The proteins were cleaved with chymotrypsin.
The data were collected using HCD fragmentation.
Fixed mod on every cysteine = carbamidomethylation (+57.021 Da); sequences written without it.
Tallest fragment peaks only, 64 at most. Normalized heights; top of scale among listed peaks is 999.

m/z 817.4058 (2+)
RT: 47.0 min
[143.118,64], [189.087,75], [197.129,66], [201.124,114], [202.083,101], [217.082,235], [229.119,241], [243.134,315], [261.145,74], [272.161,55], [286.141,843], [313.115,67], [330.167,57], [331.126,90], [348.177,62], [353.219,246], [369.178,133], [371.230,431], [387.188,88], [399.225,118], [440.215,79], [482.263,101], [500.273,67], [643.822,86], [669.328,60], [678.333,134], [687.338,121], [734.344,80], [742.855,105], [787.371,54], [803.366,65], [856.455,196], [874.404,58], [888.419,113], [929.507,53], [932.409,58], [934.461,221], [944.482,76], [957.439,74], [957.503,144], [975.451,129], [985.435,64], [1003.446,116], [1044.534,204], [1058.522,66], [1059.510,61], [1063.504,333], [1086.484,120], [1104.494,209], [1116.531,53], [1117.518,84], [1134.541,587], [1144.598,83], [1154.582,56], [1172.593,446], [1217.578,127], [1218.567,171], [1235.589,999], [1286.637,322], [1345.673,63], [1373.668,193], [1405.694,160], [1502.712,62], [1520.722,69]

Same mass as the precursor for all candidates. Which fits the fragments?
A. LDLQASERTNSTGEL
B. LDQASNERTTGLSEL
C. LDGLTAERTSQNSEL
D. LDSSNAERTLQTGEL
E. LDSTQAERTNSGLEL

LDGLTAERTSQNSEL, labeled C. Counting the matched b and y ions gives 7 for A, 11 for B, 21 for C, 7 for D and 8 for E.

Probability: 99%
Ion assignments:
int TS: 189.09
a2: 201.12
int NS: 202.08
int SE: 217.08
b2: 229.12
y2-H2O: 243.13
y2: 261.15
int GLT: 272.16
b3: 286.14
int NSE-H2O: 313.12
y3-H2O: 330.17
int NSE: 331.13
y3: 348.18
a4: 371.23
int DGLT: 387.19
b4: 399.23
b5-H2O: 482.26
b5: 500.27
b12^2+: 643.82
b13-H2O^2+: 678.33
b13^2+: 687.34
b14-H2O^2+: 742.86
b8: 856.46
a9: 929.51
y8: 934.46
b9: 957.50
b10: 1044.53
y9: 1063.50
y10-H2O: 1116.53
y10-NH3: 1117.52
y10: 1134.54
a11: 1144.60
b11-H2O: 1154.58
b11: 1172.59
y11-H2O: 1217.58
y11-NH3: 1218.57
y11: 1235.59
b12: 1286.64
a13: 1345.67
b13: 1373.67
y13: 1405.69
b14: 1502.71
y14: 1520.72